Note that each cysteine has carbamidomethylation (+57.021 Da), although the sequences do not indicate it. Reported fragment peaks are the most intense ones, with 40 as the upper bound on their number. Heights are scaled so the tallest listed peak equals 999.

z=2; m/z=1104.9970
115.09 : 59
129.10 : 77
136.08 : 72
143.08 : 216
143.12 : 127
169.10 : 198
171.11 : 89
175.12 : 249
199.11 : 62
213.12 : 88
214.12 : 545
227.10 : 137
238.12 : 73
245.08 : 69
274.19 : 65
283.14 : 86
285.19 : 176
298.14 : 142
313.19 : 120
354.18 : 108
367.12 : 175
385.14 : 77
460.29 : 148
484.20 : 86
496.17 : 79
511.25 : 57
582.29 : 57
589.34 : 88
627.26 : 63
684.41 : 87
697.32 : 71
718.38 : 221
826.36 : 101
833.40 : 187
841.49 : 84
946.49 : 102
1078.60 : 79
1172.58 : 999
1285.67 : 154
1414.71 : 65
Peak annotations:
175.12  y1 +R
274.19  y2 +V
460.29  y4 +SV
589.34  y5 +E
718.38  y6 +E
833.40  y7 +D
946.49  y8 +I
1172.58  y10 +PE
1285.67  y11 +L
1414.71  y12 +E
143.08  b2 +AA
214.12  b3 +A
313.19  b4 +V
511.25  b6-H3PO4
582.29  b7-H3PO4
697.32  b8-H3PO4
826.36  b9-H3PO4
115.09  a2
285.19  a4
143.12  AV-CO internal
171.11  AV internal
199.11  PE-CO internal
227.10  PE internal
245.08  DE internal
Potential peptides:
* AAAVES[Phospho]ADELPEIDEESVVR 0.99
Mods: phosphorylation on S6 | Precursor error: -1.8 ppm | Intensity explained: 73% | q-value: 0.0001 | Protein match: Mitochondrial import receptor subunit tom70 (tom70, P23231) | Protein positions: 107-126 | Precursor neutral mass: 2207.979 Da

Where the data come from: Biological source: Neurospora crassa. The sample was digested using trypsin. Mass spectrometer: Q Exactive.